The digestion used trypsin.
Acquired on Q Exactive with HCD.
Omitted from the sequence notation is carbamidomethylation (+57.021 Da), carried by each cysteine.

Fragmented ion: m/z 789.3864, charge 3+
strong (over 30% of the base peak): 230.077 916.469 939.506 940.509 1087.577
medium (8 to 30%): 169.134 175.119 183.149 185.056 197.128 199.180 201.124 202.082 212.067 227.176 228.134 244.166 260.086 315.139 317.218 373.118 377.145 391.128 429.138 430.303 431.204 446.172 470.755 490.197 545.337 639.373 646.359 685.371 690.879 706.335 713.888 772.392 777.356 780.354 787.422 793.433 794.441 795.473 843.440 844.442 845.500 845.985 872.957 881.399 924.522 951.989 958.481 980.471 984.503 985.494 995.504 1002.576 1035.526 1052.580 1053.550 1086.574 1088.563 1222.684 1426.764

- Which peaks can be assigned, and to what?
  y3 +GIK = 317.218, y4 +L = 430.303, y7 +HID = 795.473, y8 +E = 924.522, y9 +Q = 1052.580, y11 +GI = 1222.684, y12^2+ +F = 685.371, y13 +G = 1426.764, y13^2+ = 713.888, y14^2+ +F = 787.422, y15^2+ +N = 844.442, y16^2+ +G = 872.957, y17^2+ +S = 916.469, y18^2+ +A = 951.989, y19^2+ +S = 995.504, b2 +DN = 230.077, b3 +F = 377.145, b2-18 = 212.067, a2 = 202.082

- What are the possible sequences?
  DNFSASGNFGFGIQEHIDLGIK
Estimated confidence: 99%

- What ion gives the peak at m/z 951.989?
  Peak at m/z 951.989, assigned y18^2+: the last 18 residues (ASGNFGFGIQEHIDLGIK), charge 2+.

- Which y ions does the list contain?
  y3, y4, y7, y8, y9, y11, y12, y13, y14, y15, y16, y17, y18 and y19.

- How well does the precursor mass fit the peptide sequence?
  The deviation from the calculated m/z of 789.3852 is +1.5 ppm.

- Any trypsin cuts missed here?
  Zero missed sites.